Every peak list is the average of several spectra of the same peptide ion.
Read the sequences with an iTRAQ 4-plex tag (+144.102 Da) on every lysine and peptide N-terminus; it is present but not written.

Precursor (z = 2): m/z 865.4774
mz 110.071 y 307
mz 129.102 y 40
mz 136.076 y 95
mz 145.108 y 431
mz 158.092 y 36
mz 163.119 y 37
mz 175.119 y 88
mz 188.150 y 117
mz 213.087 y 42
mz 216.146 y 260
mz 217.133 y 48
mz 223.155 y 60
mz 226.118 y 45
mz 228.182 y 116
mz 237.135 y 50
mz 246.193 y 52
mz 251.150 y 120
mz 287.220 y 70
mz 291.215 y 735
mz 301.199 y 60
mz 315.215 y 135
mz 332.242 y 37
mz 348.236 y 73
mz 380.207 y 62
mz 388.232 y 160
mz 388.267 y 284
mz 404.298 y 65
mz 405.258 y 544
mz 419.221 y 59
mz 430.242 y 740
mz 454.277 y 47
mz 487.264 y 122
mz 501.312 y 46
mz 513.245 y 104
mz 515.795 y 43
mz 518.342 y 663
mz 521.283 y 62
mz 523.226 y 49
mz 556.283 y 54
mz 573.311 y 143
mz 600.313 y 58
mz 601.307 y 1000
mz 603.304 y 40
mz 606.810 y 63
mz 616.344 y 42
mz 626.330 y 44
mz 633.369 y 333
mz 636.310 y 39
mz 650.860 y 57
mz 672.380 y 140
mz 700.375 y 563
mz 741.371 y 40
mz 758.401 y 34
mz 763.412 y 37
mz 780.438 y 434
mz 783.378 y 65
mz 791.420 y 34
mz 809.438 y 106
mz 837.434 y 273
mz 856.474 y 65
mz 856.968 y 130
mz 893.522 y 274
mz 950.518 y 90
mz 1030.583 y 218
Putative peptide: AVDGNVHLFDINK (high)
Modified residues: only the fixed ones; Molecular formula: C72[13C]6H124N20[15N]2O22; Monoisotopic mass: 1728.9403 Da; Backbone bonds with an ion: 12 of 12
What each peak is:
mz 110.071 y 307 label Imm-H
mz 129.102 y 40 label ?
mz 136.076 y 95 label ?
mz 145.108 y 431 label tag ion
mz 158.092 y 36 label ?
mz 163.119 y 37 label ?
mz 175.119 y 88 label ?
mz 188.150 y 117 label a1
mz 213.087 y 42 label ?
mz 216.146 y 260 label b1
mz 217.133 y 48 label ?
mz 223.155 y 60 label internal HL-CO
mz 226.118 y 45 label ?
mz 228.182 y 116 label ?
mz 237.135 y 50 label internal VH
mz 246.193 y 52 label ?
mz 251.150 y 120 label internal HL
mz 287.220 y 70 label a2
mz 291.215 y 735 label y1
mz 301.199 y 60 label ?
mz 315.215 y 135 label b2
mz 332.242 y 37 label ?
mz 348.236 y 73 label ?
mz 380.207 y 62 label ?
mz 388.232 y 160 label y2-NH3
mz 388.267 y 284 label ?
mz 404.298 y 65 label ?
mz 405.258 y 544 label y2
mz 419.221 y 59 label b7^2
mz 430.242 y 740 label b3
mz 454.277 y 47 label ?
mz 487.264 y 122 label b4
mz 501.312 y 46 label y3-NH3
mz 513.245 y 104 label internal HLFD
mz 515.795 y 43 label y7^2
mz 518.342 y 663 label y3
mz 521.283 y 62 label ?
mz 523.226 y 49 label ?
mz 556.283 y 54 label ?
mz 573.311 y 143 label a5
mz 600.313 y 58 label ?
mz 601.307 y 1000 label b5
mz 603.304 y 40 label ?
mz 606.810 y 63 label b10^2
mz 616.344 y 42 label y4-NH3
mz 626.330 y 44 label ?
mz 633.369 y 333 label y4
mz 636.310 y 39 label ?
mz 650.860 y 57 label y10^2
mz 672.380 y 140 label a6
mz 700.375 y 563 label b6
mz 741.371 y 40 label ?
mz 758.401 y 34 label ?
mz 763.412 y 37 label y5-NH3
mz 780.438 y 434 label y5
mz 783.378 y 65 label ?
mz 791.420 y 34 label ?
mz 809.438 y 106 label a7
mz 837.434 y 273 label b7
mz 856.474 y 65 label p-H2O^2
mz 856.968 y 130 label p-NH3^2
mz 893.522 y 274 label y6
mz 950.518 y 90 label b8
mz 1030.583 y 218 label y7

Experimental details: The sample is from Plasmodium falciparum. Tandem mass spectra were obtained by HCD.